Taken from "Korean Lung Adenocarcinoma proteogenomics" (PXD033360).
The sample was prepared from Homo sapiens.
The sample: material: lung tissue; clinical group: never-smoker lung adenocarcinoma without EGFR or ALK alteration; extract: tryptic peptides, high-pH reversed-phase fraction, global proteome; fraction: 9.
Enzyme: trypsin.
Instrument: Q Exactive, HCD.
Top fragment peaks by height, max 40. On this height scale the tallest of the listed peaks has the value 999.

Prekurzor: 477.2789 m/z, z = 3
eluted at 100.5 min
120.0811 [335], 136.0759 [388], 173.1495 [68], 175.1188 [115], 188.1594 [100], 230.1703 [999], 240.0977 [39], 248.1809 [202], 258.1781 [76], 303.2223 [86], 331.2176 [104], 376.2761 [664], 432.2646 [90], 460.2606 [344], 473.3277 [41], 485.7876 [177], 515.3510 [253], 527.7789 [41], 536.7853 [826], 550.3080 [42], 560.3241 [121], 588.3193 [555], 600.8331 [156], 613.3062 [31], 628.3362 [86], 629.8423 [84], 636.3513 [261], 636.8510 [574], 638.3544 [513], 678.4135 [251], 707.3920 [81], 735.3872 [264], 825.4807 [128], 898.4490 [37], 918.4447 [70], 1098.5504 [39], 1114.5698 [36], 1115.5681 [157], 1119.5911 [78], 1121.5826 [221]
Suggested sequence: [TMT6plex]-TEQFYRK[TMT6plex]
Probability correct: 0.99
Other contenders: none
Mods: a TMT 6/10/11-plex tag on the N-terminus and a TMT 6/10/11-plex tag on K7
Formula: C60[13C]8H106N14[15N]2O17
Calculated mass: 1428.8131 Da
Share of listed intensity explained: 58%
Backbone bonds with an ion: 6 of 6
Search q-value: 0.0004
From protein: Ribosomal L1 domain-containing protein 1 (RSL1D1, O76021)
Location: 110-116
Organism: Homo sapiens
Labelled peaks:
imm(F)	120.0811
imm(Y)	136.0759
tag ion	230.1703
y2-NH3++	258.1781
a1	303.2223
b1	331.2176
y1	376.2761
a2	432.2646
b2	460.2606
y5++	485.7876
y2-NH3	515.3510
b6++	527.7789
y6++	550.3080
a3	560.3241
b3	588.3193
y3-NH3	678.4135
a4	707.3920
b4	735.3872
y4-NH3	825.4807
b5	898.4490